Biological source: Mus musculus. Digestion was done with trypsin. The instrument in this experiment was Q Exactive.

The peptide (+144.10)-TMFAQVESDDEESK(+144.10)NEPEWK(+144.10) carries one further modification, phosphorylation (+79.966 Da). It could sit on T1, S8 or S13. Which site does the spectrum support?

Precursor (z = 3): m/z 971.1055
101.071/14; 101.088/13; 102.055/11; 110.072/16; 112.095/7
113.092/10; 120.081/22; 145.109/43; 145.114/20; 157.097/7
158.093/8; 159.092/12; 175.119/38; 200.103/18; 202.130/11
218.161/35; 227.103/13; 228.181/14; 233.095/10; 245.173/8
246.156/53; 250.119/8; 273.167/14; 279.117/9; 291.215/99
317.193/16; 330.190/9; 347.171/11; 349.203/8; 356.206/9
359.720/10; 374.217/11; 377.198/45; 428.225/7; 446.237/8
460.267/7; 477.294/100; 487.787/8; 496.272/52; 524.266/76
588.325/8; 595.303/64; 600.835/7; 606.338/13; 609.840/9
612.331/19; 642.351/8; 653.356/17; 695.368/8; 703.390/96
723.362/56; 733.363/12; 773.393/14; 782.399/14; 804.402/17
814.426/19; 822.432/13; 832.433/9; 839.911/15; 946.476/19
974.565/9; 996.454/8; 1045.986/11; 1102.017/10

The site is S8, that is, (+144.10)-TMFAQVES(+79.97)DDEESK(+144.10)NEPEWK(+144.10). Fits S8, not S13: y8 2+ at 653.356, y10 2+ at 782.399 and y11 2+ at 839.911. S8 fits b3 at 524.266, b4 at 595.303 and b5 at 723.362; the alternative, T1, fails to.

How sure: secure, 98%
Fragment matches:
mz,ion
291.22,y1
477.29,y2
606.34,y3
703.39,y4
832.43,y5
946.48,y6
609.84,y7 2+
653.36,y8 2+
782.40,y10 2+
839.91,y11 2+
246.16,b1
377.20,b2
524.27,b3
595.30,b4
723.36,b5
822.43,b6
460.27,y2-NH3
588.33,y3-H2O
814.43,y5-H2O
600.84,y7-H2O 2+
773.39,y10-H2O 2+
996.45,y14-H3PO4 2+
1045.99,y15-H3PO4 2+
218.16,a1
349.20,a2
496.27,a3
695.37,a5
200.10,int. AQ
227.10,int. EP
279.12,int. MF
347.17,int. FAQ
446.24,int. FAQV
101.07,immonium Q
102.06,immonium E
120.08,immonium F
159.09,immonium W
145.11,tag ion